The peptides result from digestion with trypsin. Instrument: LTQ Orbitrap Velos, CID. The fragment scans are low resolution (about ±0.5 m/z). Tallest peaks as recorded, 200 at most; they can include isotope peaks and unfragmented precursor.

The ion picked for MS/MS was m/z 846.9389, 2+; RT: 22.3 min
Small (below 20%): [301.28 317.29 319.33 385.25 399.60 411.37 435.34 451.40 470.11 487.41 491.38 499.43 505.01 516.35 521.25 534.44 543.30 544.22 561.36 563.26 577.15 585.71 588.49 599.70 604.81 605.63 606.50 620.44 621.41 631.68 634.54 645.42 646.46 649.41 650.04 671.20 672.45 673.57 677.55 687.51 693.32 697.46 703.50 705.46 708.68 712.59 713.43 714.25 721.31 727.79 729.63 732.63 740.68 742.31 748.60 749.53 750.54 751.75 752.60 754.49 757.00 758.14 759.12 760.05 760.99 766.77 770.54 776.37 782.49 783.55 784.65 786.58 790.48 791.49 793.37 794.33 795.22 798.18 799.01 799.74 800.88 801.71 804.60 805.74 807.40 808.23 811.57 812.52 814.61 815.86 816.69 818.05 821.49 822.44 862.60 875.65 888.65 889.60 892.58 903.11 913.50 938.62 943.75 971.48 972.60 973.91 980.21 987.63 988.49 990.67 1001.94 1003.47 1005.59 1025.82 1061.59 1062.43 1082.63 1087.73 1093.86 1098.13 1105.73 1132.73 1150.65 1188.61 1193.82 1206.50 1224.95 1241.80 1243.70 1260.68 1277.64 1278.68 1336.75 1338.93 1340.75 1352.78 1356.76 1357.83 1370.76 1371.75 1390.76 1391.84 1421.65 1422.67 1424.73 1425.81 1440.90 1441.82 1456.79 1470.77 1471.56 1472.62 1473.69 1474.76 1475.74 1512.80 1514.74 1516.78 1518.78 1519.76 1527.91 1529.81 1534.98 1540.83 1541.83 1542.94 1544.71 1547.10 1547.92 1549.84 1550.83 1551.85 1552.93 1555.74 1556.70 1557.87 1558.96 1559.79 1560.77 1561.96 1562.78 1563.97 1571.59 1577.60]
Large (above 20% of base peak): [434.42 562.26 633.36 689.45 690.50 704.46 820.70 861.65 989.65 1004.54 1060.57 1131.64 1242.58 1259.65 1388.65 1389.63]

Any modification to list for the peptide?
Yes; an iTRAQ 8-plex tag on the N-terminus.

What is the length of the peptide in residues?
Number of residues: 13.

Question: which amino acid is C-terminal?
Arginine (R)

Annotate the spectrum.
mz,ion
434.42,b1
435.34,b1 isotope
487.41,y4
534.44,a2
562.26,b2
563.26,b2 isotope
588.49,y5
633.36,b3
634.54,b3 isotope
687.51,b4-NH3
689.45,y6
690.50,y6 isotope
704.46,b4
705.46,b4 isotope
804.60,y7 or a5
861.65,y8
862.60,y8 isotope
889.60,b6
972.60,y9-NH3
989.65,y9
990.67,y9 isotope
1004.54,b7
1005.59,b7 isotope
1060.57,y10
1061.59,y10 isotope
1131.64,y11
1132.73,y11 isotope
1188.61,b9-H2O
1206.50,b9
1242.58,y12-NH3
1243.70,y12-NH3 isotope
1259.65,y12
1277.64,b10
1278.68,b10 isotope
1518.78,b12
1519.76,b12 isotope

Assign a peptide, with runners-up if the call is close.
(itraq8)-EQAAQGDTTALQR [high, 99%]